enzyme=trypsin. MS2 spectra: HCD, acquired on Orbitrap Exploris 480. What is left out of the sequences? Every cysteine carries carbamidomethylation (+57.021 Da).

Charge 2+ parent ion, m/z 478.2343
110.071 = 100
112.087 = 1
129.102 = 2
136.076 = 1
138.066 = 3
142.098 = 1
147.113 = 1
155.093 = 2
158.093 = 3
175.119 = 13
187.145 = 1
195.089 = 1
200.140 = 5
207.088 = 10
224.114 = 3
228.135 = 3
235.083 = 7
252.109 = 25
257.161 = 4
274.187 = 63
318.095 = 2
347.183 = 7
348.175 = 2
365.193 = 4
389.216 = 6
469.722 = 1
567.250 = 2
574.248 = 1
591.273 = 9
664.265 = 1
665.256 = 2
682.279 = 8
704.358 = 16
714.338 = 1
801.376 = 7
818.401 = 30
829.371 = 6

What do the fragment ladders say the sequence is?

The precursor sits at m/z 478.2343 with charge 2+, so the neutral mass is 954.454 Da.

y fragments, read from the C-terminus, starting with one water and one proton (19.018):
y1 175.119: +156.101 = R
y2 274.187: +99.068 = V
y3 389.216: +115.029 = D
y5 591.273: +202.057 = a mass that would fit D + S
y6 704.358: +113.085 = L/I
y7 818.401: +114.043 = N
MH+ exceeds the last y ion by 137.06, corresponding to H

Reading from the N-terminal end, the b series starts at a proton (1.007):
b2 252.109: +251.102 = a mass that would fit H + N
b3 365.193: +113.084 = L/I
b5 567.250: +202.057 = a mass that would fit D + S
b6 682.279: +115.029 = D
The gap from the last b ion to the whole peptide (MH+, less water) is 255.17, which corresponds to a mass that would fit R + V

What the steps support is HNL<gap 202.057>DVR; they leave the rest open. Mass does not tell L from I, so L stands for either.

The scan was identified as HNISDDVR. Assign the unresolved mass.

202.057 = SD (calculated 202.059)
Its calculated mass is 954.452 Da, and the precursor gives 954.454.

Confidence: 99%
Ions assigned:
ion	m/z
y1	175.119
y2	274.187
y3	389.216
y5	591.273
y6	704.358
y7	818.401
b2	252.109
b3	365.193
b5	567.250
b6	682.279
y1-NH3	158.093
y2-NH3	257.161
y5-NH3	574.248
y7-NH3	801.376
b2-NH3	235.083
b3-H2O	347.183
b6-H2O	664.265
b6-NH3	665.256
a2	224.114
p-NH3²⁺	469.722
int(NI-CO)	200.140
int(NI)	228.135
int(SDD)	318.095
imm(H)	110.071
imm(R-NH3)	112.087